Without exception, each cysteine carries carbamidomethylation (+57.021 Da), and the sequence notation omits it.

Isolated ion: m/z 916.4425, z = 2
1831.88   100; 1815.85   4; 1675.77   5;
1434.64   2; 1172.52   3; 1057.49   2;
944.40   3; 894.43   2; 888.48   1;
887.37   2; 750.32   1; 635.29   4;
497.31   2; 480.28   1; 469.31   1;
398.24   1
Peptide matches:
  GVIQVYDLGHDGQGMSR | 0.99
PTMs: none; Error: +1.2 ppm; Cleavages seen: 9 of 16; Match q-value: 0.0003; Species: Mus musculus; Observed mass: 1830.870 Da; Order not shown by the fragments: G1-V2, I3-Q4, G12-R17
Fragment ions:
398.24,b4
480.28,b5-NH3
497.31,b5
635.29,y6
750.32,y7
887.37,y8
888.48,b8
944.40,y9
1057.49,y10
1172.52,y11
1434.64,y13
1675.77,y15
1831.88,precursor

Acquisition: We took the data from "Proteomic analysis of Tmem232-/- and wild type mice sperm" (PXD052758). Organism(s): Mus musculus. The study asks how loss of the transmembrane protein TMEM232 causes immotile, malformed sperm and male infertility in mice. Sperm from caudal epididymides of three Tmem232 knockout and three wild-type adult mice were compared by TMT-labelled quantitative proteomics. Sample conditions: material: sperm from caudal epididymis; time: 8 weeks old; multiplexed genotypes: Tmem232 knockout and wild type. Proteins were digested with trypsin. Instrument: timsTOF Pro. Multiply charged fragments may be listed at their singly charged m/z, since the data were charge-deconvoluted.